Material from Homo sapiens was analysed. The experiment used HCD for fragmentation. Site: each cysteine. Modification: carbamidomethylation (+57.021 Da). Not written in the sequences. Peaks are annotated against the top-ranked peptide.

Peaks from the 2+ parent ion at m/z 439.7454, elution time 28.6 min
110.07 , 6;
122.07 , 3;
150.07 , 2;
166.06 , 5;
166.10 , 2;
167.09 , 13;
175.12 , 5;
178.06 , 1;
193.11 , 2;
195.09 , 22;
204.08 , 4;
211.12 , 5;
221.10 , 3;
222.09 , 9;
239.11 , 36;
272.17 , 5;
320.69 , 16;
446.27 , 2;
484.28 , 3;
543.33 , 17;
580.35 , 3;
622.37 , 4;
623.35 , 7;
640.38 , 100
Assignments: 110.07 imm(H), 175.12 y1, 211.12 a2, 221.10 b2-18, 239.11 b2, 272.17 y5^2, 320.69 y6^2, 446.27 y4, 543.33 y5, 622.37 y6-18, 623.35 y6-17, 640.38 y6
Possible sequences:
#1 THPPASLR [99%]
Chemical formula: C38H63N13O11 | Precursor error: -0.9 ppm